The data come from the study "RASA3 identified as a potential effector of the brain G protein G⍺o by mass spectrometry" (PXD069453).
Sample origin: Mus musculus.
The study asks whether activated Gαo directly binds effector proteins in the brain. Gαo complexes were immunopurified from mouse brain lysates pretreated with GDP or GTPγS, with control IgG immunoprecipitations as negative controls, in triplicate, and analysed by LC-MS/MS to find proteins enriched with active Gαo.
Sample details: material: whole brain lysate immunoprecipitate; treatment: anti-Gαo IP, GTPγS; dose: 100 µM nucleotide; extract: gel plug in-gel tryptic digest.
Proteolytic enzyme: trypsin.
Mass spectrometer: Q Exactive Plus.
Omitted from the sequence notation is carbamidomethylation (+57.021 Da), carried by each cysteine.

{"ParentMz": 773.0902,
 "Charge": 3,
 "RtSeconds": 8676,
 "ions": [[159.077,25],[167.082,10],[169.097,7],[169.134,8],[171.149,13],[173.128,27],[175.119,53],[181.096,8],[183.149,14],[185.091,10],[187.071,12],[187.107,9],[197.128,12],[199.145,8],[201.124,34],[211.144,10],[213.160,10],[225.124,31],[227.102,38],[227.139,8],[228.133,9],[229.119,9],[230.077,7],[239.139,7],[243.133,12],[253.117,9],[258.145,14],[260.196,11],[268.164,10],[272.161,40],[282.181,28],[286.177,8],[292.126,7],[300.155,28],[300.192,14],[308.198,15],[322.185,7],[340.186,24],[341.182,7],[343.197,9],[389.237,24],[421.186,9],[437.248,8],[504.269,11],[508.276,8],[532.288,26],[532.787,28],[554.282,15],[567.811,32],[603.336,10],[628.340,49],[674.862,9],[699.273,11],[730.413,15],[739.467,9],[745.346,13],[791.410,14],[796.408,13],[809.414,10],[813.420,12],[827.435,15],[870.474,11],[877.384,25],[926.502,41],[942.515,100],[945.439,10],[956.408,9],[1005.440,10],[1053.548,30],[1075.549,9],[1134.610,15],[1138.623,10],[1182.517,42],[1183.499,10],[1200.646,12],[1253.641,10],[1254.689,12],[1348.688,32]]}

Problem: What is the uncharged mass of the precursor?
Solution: It comes to 2316.249 Da, via (m/z − 1.00728) × 3.

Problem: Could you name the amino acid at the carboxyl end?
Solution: Lysine, K.

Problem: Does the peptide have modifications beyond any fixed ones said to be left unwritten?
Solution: No, nothing to report.

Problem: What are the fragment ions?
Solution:
389.237 → y3
504.269 → y4
603.336 → y5
942.515 → y8
1254.689 → y11
159.077 → b2
272.161 → b3
343.197 → b4
813.420 → b8
926.502 → b9
532.288 → b10++
1134.610 → b11
567.811 → b11++
258.145 → y2-H2O
827.435 → y7-H2O
1053.548 → y9-NH3
282.181 → int(SVI-H2O)
300.192 → int(SVI)
322.185 → int(IHA)
340.186 → int(PEL)
437.248 → int(HSVI)
554.282 → int(PELVD)
532.787 → b10++ 13C

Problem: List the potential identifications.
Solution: TGLAFHSVIHAIQPELVDLEK
Match probability: 99%

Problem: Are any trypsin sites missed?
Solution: No missed sites.